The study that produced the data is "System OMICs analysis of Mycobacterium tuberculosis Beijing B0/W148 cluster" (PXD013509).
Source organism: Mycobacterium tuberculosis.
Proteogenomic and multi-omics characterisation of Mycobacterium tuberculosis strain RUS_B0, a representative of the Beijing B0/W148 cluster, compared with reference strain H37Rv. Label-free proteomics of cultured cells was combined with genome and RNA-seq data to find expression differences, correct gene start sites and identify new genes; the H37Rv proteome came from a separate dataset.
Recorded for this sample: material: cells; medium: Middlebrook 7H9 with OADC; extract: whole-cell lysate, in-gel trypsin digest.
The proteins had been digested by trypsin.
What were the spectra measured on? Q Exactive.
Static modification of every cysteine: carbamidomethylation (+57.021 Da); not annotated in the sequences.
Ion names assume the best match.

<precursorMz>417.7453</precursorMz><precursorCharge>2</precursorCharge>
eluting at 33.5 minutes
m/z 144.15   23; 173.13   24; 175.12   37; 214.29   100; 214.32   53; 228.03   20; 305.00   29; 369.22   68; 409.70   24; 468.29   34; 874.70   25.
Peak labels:
mz,ion
175.12,y_1+ +R
369.22,y_3+ +PP
468.29,y_4+ +V
Best hit: [Gln->pyro-Glu]-QAAIVPPR
ID confidence: good
Not ruled out: none
Modifications: cyclisation to pyroglutamate on the N-terminus; Calculated mass: 833.4759 Da; Cleavages seen: 3 of 7; Neutral mass: 833.476 Da; Residues whose order the peaks leave open: Q1-I4